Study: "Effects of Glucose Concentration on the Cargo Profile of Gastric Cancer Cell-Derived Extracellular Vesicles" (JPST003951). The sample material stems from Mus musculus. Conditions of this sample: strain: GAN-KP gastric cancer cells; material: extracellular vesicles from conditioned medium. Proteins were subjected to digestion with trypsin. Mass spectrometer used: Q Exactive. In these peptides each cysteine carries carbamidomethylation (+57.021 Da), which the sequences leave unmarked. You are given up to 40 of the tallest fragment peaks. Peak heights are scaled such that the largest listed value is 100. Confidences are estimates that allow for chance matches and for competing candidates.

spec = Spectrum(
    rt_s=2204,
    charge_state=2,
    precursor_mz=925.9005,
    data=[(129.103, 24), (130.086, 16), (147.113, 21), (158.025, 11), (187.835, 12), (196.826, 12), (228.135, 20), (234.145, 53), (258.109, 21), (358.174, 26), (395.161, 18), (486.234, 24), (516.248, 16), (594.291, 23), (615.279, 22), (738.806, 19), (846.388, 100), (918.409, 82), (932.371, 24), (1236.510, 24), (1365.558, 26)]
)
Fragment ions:
- y1 +K, 147.113
- y2 +S, 234.145
- y5 +CSL, 594.291
- y7 +HD, 846.388
- y10 +CMV, 1236.510
- y11 +E, 1365.558
- b3 +(pyro)-QFV, 358.174
- b4 +Q, 486.234
- b5 +E, 615.279
- y1-18, 129.103
- y1-17, 130.086
- y12-17^2, 738.806
- internal-VQ, 228.135
- internal-QE, 258.109
Match: (pyro)-QFVQECMVHDCSLSK
Chance of being right: 0.99
Close rivals: none close
Precursor error: +3.6 ppm
Backbone bonds with an ion: 7 of 14
Source protein: Urokinase-type plasminogen activator (Plau, P06869)
Residues: 142-156
Order taken from the database: Q1-V3, C6-V8, H9-D10, C11-L13